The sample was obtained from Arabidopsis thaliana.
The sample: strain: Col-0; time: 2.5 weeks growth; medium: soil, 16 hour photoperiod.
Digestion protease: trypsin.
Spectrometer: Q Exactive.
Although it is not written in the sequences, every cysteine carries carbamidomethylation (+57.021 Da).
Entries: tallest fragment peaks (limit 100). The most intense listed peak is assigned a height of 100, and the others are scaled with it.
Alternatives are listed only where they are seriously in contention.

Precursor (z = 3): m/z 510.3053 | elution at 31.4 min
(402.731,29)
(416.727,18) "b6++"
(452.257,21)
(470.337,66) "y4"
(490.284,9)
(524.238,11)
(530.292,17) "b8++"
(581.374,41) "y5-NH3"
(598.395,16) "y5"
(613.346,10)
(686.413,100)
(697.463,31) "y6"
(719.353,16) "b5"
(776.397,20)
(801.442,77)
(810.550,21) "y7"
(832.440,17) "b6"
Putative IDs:
  KKM[Oxidation]WELVQPLLK (prob. 0.90)
Modified residues: oxidation on M3 | Molecular formula: C72H121N17O17S | Error: +6.1 ppm | Backbone bonds with an ion: 4 of 11 | Source protein: Nucleic acid-binding, OB-fold-like protein (F24G16.250, Q9M1X8) | Precursor neutral mass: 1527.894 Da | Residues the ladder does not order: K1-E5, P9-K12